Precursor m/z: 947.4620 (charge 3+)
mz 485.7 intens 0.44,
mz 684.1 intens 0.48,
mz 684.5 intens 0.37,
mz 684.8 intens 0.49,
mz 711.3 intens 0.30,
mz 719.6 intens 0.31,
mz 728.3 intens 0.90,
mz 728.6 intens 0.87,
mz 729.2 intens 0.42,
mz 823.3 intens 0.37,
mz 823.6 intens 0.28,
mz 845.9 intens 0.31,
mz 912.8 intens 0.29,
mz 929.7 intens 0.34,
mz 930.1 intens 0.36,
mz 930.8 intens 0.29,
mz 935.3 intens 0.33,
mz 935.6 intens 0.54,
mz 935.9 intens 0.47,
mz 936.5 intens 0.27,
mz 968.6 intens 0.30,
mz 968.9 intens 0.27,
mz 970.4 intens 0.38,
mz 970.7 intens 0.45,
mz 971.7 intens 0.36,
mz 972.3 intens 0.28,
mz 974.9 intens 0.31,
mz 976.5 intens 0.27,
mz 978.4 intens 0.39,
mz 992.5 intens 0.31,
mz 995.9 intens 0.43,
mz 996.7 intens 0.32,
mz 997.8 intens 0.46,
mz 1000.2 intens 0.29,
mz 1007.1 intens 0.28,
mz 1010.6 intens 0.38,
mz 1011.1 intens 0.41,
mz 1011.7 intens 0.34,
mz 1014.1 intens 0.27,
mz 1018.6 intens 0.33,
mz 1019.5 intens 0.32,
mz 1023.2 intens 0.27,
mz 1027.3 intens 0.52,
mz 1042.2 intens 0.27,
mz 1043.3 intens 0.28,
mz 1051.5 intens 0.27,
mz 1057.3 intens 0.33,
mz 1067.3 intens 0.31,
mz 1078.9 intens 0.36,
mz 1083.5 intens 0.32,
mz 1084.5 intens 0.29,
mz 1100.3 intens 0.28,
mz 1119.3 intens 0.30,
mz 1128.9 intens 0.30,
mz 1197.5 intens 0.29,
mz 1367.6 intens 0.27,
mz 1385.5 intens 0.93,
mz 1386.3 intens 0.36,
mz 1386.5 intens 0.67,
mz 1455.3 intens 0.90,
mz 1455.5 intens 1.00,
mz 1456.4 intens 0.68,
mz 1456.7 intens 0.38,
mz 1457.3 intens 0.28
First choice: (tmtpro)-YIELFLNSTPGGGSGMGGSGMGGYGR(me)
Assignment confidence: outside chance, 35%
Neutral mass: 2839.364 Da
Annotation: {"711.3": "y7", "728.3": "y17²⁺", "823.3": "b4", "935.6": "y21²⁺", "970.4": "b5", "1043.3": "y11", "1083.5": "b6", "1100.3": "y12", "1197.5": "b7", "1367.6": "b9-H2O", "1385.5": "b9", "1455.5": "y17", "1456.4": "y17+i"}

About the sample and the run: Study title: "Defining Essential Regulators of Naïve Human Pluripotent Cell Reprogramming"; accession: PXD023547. The sample originates from Homo sapiens. Conditions of this sample: material: pluripotent stem cell chromatin; extract: anti-PCGF3+5 chromatin immunoprecipitation (RIME). The digesting enzyme was trypsin. MS instrument: Orbitrap Fusion Lumos | fragmentation: CID. Expect fragment mass errors of up to 0.5 m/z.